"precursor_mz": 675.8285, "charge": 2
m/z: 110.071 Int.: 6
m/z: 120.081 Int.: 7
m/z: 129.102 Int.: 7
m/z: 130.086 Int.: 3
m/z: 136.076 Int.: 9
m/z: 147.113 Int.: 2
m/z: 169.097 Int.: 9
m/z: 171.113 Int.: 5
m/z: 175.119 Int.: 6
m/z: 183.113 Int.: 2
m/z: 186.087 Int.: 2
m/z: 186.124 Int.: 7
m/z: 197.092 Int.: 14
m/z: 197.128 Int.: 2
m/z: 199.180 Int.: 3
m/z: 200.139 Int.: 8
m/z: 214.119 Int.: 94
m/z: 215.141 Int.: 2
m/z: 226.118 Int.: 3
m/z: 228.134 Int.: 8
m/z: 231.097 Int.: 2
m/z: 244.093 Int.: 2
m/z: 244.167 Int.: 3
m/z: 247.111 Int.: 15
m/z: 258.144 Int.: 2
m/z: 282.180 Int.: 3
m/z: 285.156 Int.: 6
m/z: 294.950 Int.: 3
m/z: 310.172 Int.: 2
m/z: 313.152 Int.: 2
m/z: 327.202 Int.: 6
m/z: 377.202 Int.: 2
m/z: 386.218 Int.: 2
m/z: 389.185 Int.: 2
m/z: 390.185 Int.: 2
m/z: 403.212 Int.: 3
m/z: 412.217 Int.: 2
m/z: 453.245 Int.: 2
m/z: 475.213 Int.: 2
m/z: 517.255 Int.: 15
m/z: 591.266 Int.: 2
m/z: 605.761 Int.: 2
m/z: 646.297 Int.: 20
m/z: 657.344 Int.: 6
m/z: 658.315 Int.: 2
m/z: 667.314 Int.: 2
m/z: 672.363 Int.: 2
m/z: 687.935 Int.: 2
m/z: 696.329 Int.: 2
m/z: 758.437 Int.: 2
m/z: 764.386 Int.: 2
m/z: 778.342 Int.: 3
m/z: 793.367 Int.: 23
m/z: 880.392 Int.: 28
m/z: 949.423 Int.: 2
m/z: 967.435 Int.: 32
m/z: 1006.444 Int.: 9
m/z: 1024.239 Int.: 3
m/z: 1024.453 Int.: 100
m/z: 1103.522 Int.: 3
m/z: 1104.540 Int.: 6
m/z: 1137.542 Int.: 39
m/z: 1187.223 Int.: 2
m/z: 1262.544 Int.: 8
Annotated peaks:
y_2 +PM: 247.11
y_3 +R: 403.21
y_4 +N: 517.26
y_5 +E: 646.30
y_6 +F: 793.37
y_7 +S: 880.39
y_8 +S: 967.44
y_9 +G: 1024.45
y_10 +I: 1137.54
b_2 +VN: 214.12
b_3 +I: 327.20
b_10: 1104.54
y_8-H2O: 949.42
y_8-H2O 2+: 475.21
y_9-H2O: 1006.44
b_2-NH3: 197.09
b_3-NH3: 310.17
b_5-H2O: 453.25
a_2: 186.12
prec-NH3 2+: 667.31
int IG: 171.11
int NI-CO: 200.14
int NI: 228.13
int EN: 244.09
int IGS: 258.14
int NIG: 285.16
imm(F): 120.08
Proposed peptides:
- VNIGSSFENRPM: confident
Modified residues: none
Elemental formula: C57H91N17O19S
Calculated mass: 1349.6398 Da
Precursor error: +2.0 ppm
Cleavages seen: 9 of 11
Protein match: Carboxypeptidase A2 (CPA2, P48052)
Residues: 147-158
Organism: Homo sapiens
Neutral mass: 1349.642 Da

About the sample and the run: Material from Homo sapiens was analysed. Fragmentation used: HCD.